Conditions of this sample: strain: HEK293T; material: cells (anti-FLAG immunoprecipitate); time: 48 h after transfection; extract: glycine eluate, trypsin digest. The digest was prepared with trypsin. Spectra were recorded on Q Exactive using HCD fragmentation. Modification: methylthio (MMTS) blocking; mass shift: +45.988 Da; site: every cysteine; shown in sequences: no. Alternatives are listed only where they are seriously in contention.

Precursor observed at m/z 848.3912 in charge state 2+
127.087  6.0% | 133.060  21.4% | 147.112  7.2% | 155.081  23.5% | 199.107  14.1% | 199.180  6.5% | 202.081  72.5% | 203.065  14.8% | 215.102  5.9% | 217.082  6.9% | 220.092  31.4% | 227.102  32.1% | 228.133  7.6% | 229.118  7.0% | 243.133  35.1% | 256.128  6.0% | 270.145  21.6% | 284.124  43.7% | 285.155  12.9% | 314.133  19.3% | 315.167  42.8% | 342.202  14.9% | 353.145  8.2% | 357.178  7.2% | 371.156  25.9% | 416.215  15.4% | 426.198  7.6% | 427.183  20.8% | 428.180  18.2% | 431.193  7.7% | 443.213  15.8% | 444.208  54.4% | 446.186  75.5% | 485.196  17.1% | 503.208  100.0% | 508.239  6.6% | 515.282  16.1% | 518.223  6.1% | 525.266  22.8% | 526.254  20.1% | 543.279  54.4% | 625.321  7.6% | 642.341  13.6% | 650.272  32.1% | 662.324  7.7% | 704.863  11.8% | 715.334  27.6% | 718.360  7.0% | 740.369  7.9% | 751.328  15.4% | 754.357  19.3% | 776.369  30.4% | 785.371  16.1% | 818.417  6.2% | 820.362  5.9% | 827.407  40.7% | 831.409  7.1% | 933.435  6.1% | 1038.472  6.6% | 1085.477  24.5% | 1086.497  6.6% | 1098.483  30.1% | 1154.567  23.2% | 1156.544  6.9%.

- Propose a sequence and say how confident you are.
  SNLEVVDTSTFGPESN (0.99)

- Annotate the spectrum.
  133.06: y1
220.09: y2
446.19: y4
503.21: y5
650.27: y6
751.33: y7
202.08: b2
315.17: b3
444.21: b4
543.28: b5
642.34: b6
203.07: y2-NH3
428.18: y4-H2O
485.20: y5-H2O
426.20: b4-H2O
427.18: b4-NH3
525.27: b5-H2O
526.25: b5-NH3
625.32: b6-NH3
416.22: a4
515.28: a5
127.09: internal GP-CO
155.08: internal GP
199.11: internal PE-CO
215.10: internal VD
217.08: internal DT
227.10: internal PE
228.13: internal NL
229.12: internal EV
243.13: internal LE
284.12: internal GPE
314.13: internal PES
342.20: internal LEV
357.18: internal NLE
371.16: internal GPES
431.19: internal FGPE
443.21: internal EVVD

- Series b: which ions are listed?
  b2, b3, b4, b5 and b6.

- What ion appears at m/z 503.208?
  The peak at m/z 503.208 is y5: the last 5 residues (GPESN), charge 1+.

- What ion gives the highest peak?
  You are looking at y5 at m/z 503.208, which corresponds to the last 5 residues (GPESN), charge 1+.

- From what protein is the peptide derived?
  PHD finger protein 3 (PHF3, Q92576), residues 419 to 434.